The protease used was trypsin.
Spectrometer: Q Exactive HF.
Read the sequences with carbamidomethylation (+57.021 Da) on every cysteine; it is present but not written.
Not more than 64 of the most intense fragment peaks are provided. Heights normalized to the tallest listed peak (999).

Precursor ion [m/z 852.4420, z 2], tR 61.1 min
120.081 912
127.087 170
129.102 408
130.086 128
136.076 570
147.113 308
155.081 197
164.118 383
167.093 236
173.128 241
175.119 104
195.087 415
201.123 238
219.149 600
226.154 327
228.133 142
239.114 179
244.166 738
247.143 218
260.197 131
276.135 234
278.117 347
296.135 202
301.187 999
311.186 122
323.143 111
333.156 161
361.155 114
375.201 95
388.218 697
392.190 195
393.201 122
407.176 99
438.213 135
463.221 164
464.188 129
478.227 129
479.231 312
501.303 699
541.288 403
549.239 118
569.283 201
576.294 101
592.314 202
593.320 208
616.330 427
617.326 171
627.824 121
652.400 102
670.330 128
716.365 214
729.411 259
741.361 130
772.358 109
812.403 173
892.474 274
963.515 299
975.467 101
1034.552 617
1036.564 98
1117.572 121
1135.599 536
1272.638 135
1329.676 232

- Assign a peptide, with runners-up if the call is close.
    VFQGHTAAYIDLSGPK (0.99)

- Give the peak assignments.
  147.113 is y_1 +K | 244.166 is y_2 +P | 301.187 is y_3 +G | 388.218 is y_4 +S | 501.303 is y_5 +L | 616.330 is y_6 +D | 729.411 is y_7 +I | 892.474 is y_8 +Y | 963.515 is y_9 +A | 1034.552 is y_10 +A | 1135.599 is y_11 +T | 1329.676 is y_13 +GH | 247.143 is b_2 +VF | 375.201 is b_3 +Q | 569.283 is b_5 +GH | 670.330 is b_6 +T | 741.361 is b_7 +A | 812.403 is b_8 +A | 975.467 is b_9 +Y | 129.102 is y_1-H2O | 130.086 is y_1-NH3 | 226.154 is y_2-H2O | 627.824 is y_12-H2O(2+) | 479.231 is b_9-H2O(2+) | 219.149 is a_2 | 541.288 is a_5 | 127.087 is int. GP-CO | 155.081 is int. GP | 167.093 is int. GH-CO | 173.128 is int. LS-CO | 195.087 is int. GH | 201.123 is int. LS | 239.114 is int. HT | 276.135 is int. FQ | 296.135 is int. GHT | 323.143 is int. QGH | 333.156 is int. FQG | 463.221 is int. AYID | 120.081 is Imm-F | 136.076 is Imm-Y

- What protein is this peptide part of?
  dCTP deaminase (dcd, B4ESY9, Proteus mirabilis), residues 43 to 58.

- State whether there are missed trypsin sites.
  Zero.